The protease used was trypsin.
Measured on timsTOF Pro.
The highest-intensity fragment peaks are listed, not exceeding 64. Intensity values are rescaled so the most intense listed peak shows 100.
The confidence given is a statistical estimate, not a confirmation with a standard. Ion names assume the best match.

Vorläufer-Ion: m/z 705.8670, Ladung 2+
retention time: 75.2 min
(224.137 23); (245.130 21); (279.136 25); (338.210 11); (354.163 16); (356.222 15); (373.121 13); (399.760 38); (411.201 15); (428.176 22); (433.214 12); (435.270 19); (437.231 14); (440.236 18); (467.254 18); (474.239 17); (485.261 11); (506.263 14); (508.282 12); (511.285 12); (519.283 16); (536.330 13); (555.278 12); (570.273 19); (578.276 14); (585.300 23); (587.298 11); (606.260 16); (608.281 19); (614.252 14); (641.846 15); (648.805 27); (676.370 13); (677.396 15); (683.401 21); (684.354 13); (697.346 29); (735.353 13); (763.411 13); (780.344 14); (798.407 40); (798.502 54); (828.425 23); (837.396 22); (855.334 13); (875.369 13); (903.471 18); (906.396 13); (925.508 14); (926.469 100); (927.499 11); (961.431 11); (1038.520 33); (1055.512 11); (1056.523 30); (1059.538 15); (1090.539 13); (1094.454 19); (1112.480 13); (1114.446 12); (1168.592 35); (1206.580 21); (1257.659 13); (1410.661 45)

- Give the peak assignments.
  {"435.270": "y3", "536.330": "y4", "683.401": "y5", "798.407": "y6", "926.469": "y8", "1055.512": "y9", "1168.592": "y10", "356.222": "b3", "485.261": "b4", "519.283": "y4-NH3", "338.210": "b3-H2O", "467.254": "b4-H2O", "697.346": "precursor-NH3²⁺"}

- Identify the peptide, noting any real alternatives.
  1) EIIEGADFTIFR - 99%

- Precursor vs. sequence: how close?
  m/z calculated: 705.8668. Resulting error: +0.3 ppm.

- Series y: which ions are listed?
  y3, y4, y5, y6, y8, y9 and y10.